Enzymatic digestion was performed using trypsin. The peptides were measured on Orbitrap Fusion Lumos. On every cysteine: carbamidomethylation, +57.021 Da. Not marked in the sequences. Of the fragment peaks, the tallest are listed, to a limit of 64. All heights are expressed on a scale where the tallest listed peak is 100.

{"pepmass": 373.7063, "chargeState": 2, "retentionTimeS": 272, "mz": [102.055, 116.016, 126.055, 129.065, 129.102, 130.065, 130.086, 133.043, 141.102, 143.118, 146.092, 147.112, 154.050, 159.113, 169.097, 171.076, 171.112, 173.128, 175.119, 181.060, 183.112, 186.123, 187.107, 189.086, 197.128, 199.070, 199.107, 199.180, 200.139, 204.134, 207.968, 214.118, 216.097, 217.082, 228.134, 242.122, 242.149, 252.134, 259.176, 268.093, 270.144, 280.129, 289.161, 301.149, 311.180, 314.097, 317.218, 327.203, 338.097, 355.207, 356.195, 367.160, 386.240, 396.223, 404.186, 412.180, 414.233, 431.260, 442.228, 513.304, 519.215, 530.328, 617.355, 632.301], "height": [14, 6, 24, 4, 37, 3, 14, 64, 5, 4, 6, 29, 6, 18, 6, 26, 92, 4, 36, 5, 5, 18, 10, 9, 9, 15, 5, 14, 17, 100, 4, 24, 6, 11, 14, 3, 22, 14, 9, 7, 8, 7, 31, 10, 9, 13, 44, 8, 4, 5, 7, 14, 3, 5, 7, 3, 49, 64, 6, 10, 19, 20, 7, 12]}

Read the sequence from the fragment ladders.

With m/z 373.7063 and charge 2+, the precursor has a neutral mass of 745.398 Da.

y series, read from the C-terminus, starting from water plus a proton (19.018):
y1 147.112: +128.094 = K
y2 204.134: +57.022 = G
y3 317.218: +113.084 = L/I
y4 431.260: +114.042 = N
y5 530.328: +99.068 = V
y6 617.355: +87.027 = S
Step from the last y ion to MH+: 129.05 = E

The spectrum is assigned to ESVNLGK, calculated mass 745.397 Da. Caveat: nothing in these steps tells L from I.

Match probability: 99%
Labelled peaks:
m/z 102.06: a1
m/z 129.10: y1-H2O
m/z 130.09: y1-NH3
m/z 147.11: y1
m/z 186.12: y2-H2O
m/z 187.11: y2-NH3
m/z 189.09: a2
m/z 199.07: b2-H2O
m/z 204.13: y2
m/z 217.08: b2
m/z 301.15: internal-SVN
m/z 317.22: y3
m/z 327.20: internal-VNL
m/z 412.18: b4-H2O
m/z 414.23: y4-NH3
m/z 431.26: y4
m/z 513.30: y5-NH3
m/z 530.33: y5
m/z 617.36: y6